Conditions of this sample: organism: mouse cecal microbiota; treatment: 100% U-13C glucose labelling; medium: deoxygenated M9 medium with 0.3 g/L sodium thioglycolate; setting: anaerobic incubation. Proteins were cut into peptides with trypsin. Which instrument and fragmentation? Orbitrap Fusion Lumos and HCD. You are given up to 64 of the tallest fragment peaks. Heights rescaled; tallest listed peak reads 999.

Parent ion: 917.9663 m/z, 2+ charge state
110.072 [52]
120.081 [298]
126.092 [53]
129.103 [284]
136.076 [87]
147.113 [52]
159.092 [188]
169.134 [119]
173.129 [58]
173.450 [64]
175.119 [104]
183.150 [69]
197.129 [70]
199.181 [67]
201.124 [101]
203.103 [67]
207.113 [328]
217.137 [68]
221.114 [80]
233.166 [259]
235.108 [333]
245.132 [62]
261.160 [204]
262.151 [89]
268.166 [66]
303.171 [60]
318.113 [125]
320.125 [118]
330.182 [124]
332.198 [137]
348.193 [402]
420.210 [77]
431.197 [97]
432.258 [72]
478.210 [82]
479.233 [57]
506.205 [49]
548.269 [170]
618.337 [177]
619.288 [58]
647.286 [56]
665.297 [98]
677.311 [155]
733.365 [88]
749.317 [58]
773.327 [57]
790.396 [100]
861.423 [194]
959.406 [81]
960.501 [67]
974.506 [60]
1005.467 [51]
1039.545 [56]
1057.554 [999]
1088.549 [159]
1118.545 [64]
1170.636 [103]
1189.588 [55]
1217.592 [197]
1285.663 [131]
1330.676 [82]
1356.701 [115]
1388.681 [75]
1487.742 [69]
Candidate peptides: {"SFIMADLPGLIEGASEGK": "99%"}
Mods: none; Formula: C81H131N19O27S; Theoretical neutral mass: 1833.9183 Da; Precursor error: -0.1 ppm; Share of listed intensity explained: 60%; Cleavages seen: 12 of 17; Order not shown by the fragments: S1-F2, G9-L10, G13-A14, S15-G17
What each peak is: y1 +K (147.113), y4 +SEG (420.210), y6 +GA (548.269), y7 +E (677.311), y8 +I (790.396), y10 +GL (960.501), y11 +P (1057.554), y12 +L (1170.636), y13 +D (1285.663), y14 +A (1356.701), y15 +M (1487.742), b2 +SF (235.108), b3 +I (348.193), b4 +M (479.233), b6 +AD (665.297), y1-18 (129.103), y11-18 (1039.545), b3-18 (330.182), b6-18 (647.286), a2 (207.113), internal IM-28 (217.137), internal FI-28 (233.166), internal IM (245.132), internal FI (261.160), internal LPG (268.166), internal MAD (318.113), internal IMAD (431.197), immonium F (120.081)